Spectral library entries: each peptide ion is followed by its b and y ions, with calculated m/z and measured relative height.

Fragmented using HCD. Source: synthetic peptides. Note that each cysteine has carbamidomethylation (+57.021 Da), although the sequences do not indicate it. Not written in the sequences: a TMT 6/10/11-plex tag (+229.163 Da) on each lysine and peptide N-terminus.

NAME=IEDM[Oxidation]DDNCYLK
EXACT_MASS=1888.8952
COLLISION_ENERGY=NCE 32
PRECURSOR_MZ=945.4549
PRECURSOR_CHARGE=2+
343.254		0.460 [b(1)]
376.276		0.810 [y(1)]
472.297		0.370 [b(2)]
489.360		0.320 [y(2)]
587.324		1.000 [b(3)]
652.423		0.220 [y(3)]
734.359		0.030 [b(4)]
812.454		0.160 [y(4)]
849.386		0.110 [b(5)]
926.497		0.650 [y(5)]
964.413		0.150 [b(6)]
1041.524		0.390 [y(6)]
1078.456		0.050 [b(7)]
1156.551		0.160 [y(7)]
1238.487		0.060 [b(8)]
1303.586		0.100 [y(8)]
1418.613		0.040 [y(9)]
1514.634		0.070 [b(10)]
1547.656		0.080 [y(10)]

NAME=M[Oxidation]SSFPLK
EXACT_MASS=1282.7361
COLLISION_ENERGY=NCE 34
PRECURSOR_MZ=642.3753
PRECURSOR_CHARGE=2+
376.276		0.470 [y(1)]
377.206		0.130 [b(1)]
464.238		0.050 [b(2)]
489.360		0.050 [y(2)]
551.270		0.090 [b(3)]
586.413		1.000 [y(3)]
698.338		0.180 [b(4)]
733.481		0.270 [y(4)]
820.513		0.330 [y(5)]
907.545		0.380 [y(6)]
908.475		0.060 [b(6)]

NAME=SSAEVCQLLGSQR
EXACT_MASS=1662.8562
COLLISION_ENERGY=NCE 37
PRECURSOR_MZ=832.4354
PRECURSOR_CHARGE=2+
175.119		0.550 [y(1)]
303.178		0.100 [y(2)]
317.202		0.370 [b(1)]
390.210		0.080 [y(3)]
404.234		0.290 [b(2)]
447.231		0.200 [y(4)]
475.271		0.280 [b(3)]
560.315		0.190 [y(5)]
604.314		1.000 [b(4)]
673.399		0.130 [y(6)]
703.382		0.620 [b(5)]
801.458		0.110 [y(7)]
863.413		0.270 [b(6)]
961.488		0.210 [y(8)]
991.472		0.420 [b(7)]
1060.557		0.260 [y(9)]
1104.556		0.200 [b(8)]
1189.599		0.110 [y(10)]
1217.640		0.080 [b(9)]
1260.636		0.100 [y(11)]
1274.661		0.040 [b(10)]
1347.669		0.160 [y(12)]
1361.693		0.010 [b(11)]
1489.752		0.100 [b(12)]